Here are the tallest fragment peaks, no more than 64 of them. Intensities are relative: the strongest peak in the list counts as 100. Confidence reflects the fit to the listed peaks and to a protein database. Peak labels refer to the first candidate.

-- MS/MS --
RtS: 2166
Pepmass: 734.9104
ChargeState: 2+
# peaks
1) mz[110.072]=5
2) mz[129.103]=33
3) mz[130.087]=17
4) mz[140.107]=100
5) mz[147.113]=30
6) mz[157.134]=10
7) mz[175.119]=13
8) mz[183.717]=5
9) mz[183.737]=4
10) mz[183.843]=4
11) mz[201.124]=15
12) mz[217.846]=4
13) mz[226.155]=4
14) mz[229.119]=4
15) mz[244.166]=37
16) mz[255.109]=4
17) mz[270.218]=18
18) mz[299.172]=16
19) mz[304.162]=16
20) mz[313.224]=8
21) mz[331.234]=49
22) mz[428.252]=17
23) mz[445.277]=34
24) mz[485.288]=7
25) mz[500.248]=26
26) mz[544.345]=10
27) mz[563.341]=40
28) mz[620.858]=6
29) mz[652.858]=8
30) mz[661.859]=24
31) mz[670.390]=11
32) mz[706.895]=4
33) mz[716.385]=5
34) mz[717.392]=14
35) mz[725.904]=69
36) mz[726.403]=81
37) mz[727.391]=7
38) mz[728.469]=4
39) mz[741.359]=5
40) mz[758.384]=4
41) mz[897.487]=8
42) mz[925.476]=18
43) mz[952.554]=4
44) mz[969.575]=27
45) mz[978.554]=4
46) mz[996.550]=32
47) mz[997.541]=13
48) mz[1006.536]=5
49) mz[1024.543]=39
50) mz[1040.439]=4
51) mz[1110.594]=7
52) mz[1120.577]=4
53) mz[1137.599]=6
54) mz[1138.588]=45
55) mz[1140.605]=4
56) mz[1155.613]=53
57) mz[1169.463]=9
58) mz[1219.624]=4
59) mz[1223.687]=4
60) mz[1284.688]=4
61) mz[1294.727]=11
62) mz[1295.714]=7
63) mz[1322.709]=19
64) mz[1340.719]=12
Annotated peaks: 147.11 = y1 +K, 331.23 = y2 +K[+56.0262], 445.28 = y3 +N, 544.35 = y4 +V, 728.47 = y5 +K[+56.0262], 969.58 = y8 +PGS, 485.29 = y8^2, 563.34 = y9^2 +R, 620.86 = y10^2 +D, 670.39 = y11^2 +V, 229.12 = b2 +EV, 500.25 = b4 +DR, 741.36 = b7 +PGS, 925.48 = b8 +K[+56.0262], 1024.54 = b9 +V, 1138.59 = b10 +N, 1322.71 = b11 +K[+56.0262], 661.86 = b11^2, 129.10 = y1-H2O, 130.09 = y1-NH3, 313.22 = y2-H2O, 428.25 = y3-NH3, 952.55 = y8-NH3, 1223.69 = y10-NH3, 1006.54 = b9-H2O, 1120.58 = b10-H2O, 652.86 = b11-H2O^2, 201.12 = a2, 897.49 = a8, 996.55 = a9, 1110.59 = a10, 725.90 = prec-H2O^2, 726.40 = prec-NH3^2, 299.17 = int NK[+56.0262]
Putative IDs:
- EVDRPGSK[+56.0262]VNK[+56.0262]K	0.90
Formula: C63H109N19O21 | Precursor error: +1.2 ppm | Share of listed intensity explained: 65% | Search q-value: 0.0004 | From protein: Large ribosomal subunit protein uL3 (RPL3, P39023) | Protein positions: 59-70 | Organism: Homo sapiens | Residues the ladder does not order: P5-S7

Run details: Organism of origin: Homo sapiens. Recorded for this sample: strain: U2OS; material: cells (histone gel bands from total extract). Enzyme used for proteolysis: trypsin. Instrument = Q Exactive HF; fragmentation = HCD.